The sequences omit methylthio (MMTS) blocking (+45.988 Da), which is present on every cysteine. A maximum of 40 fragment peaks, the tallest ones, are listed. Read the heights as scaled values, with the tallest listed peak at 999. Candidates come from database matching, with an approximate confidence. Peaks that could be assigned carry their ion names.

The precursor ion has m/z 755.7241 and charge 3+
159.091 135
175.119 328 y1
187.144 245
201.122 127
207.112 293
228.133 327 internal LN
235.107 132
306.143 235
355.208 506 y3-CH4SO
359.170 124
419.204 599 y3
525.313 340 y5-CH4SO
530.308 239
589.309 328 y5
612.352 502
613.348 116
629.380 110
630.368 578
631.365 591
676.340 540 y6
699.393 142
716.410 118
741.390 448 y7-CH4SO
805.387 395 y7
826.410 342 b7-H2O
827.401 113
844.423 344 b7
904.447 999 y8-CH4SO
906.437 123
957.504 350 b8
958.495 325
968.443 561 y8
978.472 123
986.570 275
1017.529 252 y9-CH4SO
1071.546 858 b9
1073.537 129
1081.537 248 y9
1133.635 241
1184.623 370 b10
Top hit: ESHIYTLLNIIYESGIPM(ox)R
Confidence in the match: 0.99
PTMs: oxidation on M18
Formula: C102H161N25O31S
Intensity explained: 62%
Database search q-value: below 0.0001
Source protein: Inositol hexakisphosphate and diphosphoinositol-pentakisphosphate kinase (VIP1, Q06685)
Protein positions: 991-1009
Order not shown by the fragments: E1-L7, G15-I16, P17-M18

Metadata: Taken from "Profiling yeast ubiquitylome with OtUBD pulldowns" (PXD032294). Material from Saccharomyces cerevisiae was analysed. The sample: material: whole cell lysate, affinity pulldown eluate; medium: YPD; time: mid-exponential phase. Protease: trypsin. The instrument was Q Exactive.